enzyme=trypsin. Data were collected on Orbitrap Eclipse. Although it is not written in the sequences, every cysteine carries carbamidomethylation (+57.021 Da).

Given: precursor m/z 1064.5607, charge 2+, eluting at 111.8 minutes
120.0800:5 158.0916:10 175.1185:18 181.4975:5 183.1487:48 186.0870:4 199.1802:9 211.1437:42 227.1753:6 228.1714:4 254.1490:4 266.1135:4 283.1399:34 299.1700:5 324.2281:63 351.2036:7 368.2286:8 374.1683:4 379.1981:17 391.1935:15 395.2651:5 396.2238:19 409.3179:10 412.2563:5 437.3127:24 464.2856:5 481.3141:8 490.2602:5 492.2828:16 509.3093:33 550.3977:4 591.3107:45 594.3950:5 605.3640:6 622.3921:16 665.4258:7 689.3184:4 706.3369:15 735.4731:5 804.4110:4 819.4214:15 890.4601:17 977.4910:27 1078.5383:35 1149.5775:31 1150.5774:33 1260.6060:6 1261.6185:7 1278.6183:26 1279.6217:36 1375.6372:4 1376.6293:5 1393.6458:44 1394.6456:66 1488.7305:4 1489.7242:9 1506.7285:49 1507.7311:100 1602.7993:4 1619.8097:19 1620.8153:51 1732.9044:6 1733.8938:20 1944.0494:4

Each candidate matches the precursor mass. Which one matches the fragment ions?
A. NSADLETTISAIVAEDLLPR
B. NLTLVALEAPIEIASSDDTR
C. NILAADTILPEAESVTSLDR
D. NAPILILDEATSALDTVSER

D. Counting the matched b and y ions gives 1 for A, 2 for B, 5 for C and 21 for D.

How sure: 99%
Assignments:
m/z 158.0916: a2
m/z 175.1185: y1
m/z 183.1487: internal PI-CO
m/z 186.0870: b2
m/z 199.1802: internal IL-CO
m/z 211.1437: internal PI
m/z 227.1753: internal IL
m/z 266.1135: b3-NH3
m/z 283.1399: b3
m/z 324.2281: internal PIL
m/z 368.2286: a4
m/z 374.1683: y3-NH3
m/z 379.1981: b4-NH3
m/z 391.1935: y3
m/z 395.2651: internal APIL
m/z 396.2238: b4
m/z 437.3127: internal PILI
m/z 481.3141: a5
m/z 490.2602: y4
m/z 492.2828: b5-NH3
m/z 509.3093: b5
m/z 550.3977: internal PILIL
m/z 591.3107: y5
m/z 594.3950: a6
m/z 605.3640: b6-NH3
m/z 622.3921: b6
m/z 665.4258: internal PILILD
m/z 706.3369: y6
m/z 735.4731: b7
m/z 819.4214: y7
m/z 890.4601: y8
m/z 977.4910: y9
m/z 1078.5383: y10
m/z 1149.5775: y11
m/z 1150.5774: y11 isotope
m/z 1260.6060: y12-H2O
m/z 1261.6185: y12-H2O isotope
m/z 1278.6183: y12
m/z 1279.6217: y12 isotope
m/z 1375.6372: y13-H2O
m/z 1376.6293: y13-NH3
m/z 1393.6458: y13
m/z 1394.6456: y13 isotope
m/z 1488.7305: y14-H2O
m/z 1506.7285: y14
m/z 1602.7993: y15-NH3
m/z 1619.8097: y15
m/z 1732.9044: y16